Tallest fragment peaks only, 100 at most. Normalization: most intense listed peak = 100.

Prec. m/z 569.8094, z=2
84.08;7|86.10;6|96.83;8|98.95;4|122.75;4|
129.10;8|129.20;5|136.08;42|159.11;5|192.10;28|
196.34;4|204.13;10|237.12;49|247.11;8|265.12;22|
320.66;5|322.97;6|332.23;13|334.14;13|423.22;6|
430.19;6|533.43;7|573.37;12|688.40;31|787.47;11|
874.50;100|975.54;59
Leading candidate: YTSVDQLKGK (0.99)
Modifications: none | Elemental formula: C50H83N13O17 | Calculated mass: 1137.6030 Da | Share of listed intensity explained: 83% | Backbone bonds with an ion: 7 of 9 | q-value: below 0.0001 | Neutral mass: 1137.604 Da | Order not shown by the fragments: Q6-L7, G9-K10
Labelled peaks:
204.13,y2
332.23,y3
573.37,y5
688.40,y6
787.47,y7
874.50,y8
975.54,y9
265.12,b2
129.10,y1-18
247.11,b2-18
334.14,b3-18
237.12,a2
430.19,internal-SVDQ
84.08,K-17 immonium
86.10,L/I immonium
136.08,Y immonium

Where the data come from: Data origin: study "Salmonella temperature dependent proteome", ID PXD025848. The analysed material came from Salmonella enterica subsp. enterica serovar Typhimurium str. 14028S. The sample: strain: 14028s (NCTC 12023); genotype: wild type; material: whole cell lysate; treatment: growth temperature 20 °C; medium: LB medium. The protease used was trypsin. Spectrometer: Q Exactive.